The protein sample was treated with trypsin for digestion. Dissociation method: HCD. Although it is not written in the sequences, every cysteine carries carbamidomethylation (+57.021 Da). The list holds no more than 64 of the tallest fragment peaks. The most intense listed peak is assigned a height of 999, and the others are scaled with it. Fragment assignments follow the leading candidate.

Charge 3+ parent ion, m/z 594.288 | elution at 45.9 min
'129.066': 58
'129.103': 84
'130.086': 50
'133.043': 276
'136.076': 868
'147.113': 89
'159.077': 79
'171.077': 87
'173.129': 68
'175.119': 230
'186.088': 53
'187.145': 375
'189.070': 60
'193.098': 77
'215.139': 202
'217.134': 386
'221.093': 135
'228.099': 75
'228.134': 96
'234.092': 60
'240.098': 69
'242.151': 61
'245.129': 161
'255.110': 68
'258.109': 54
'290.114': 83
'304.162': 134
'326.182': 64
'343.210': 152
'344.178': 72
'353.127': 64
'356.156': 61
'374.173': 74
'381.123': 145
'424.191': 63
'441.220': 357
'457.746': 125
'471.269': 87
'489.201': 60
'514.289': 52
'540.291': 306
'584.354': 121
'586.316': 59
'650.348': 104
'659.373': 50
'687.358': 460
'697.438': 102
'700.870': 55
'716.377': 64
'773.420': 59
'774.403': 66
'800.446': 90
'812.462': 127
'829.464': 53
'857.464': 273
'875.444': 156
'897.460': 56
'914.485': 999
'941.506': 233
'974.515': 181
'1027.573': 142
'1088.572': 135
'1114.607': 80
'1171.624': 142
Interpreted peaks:
- 175.119: y(1) +R
- 304.162: y(2) +E
- 441.220: y(3) +H
- 540.291: y(4) +V
- 687.358: y(5) +F
- 800.446: y(6) +L
- 857.464: y(7) +G
- 914.485: y(8) +G
- 457.746: y(8)++
- 1027.573: y(9) +I
- 514.289: y(9)++
- 1114.607: y(10) +S
- 1171.624: y(11) +G
- 586.316: y(11)++
- 650.348: y(13)++ +GA
- 700.870: y(14)++ +T
- 221.093: b(2) +YG
- 381.123: b(3) +C
- 424.191: y(3)-NH3
- 897.460: y(8)-NH3
- 193.098: a(2)
- 353.127: a(3)
- 129.066: internal GA
- 159.077: internal TG
- 186.088: internal GAG
- 228.134: internal IGG
- 133.043: C(cam) immonium
- 136.076: Y immonium
Putative peptide: YGCTGAGSIGGLFVHER
Match confidence: near certain
Mods: only the fixed ones | Calculated monoisotopic mass: 1779.8363 Da | Matched intensity: 59% | Bonds covered: 14 of 16 | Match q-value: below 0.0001 | Stretches of unproven order: Y1-G2, G5-A6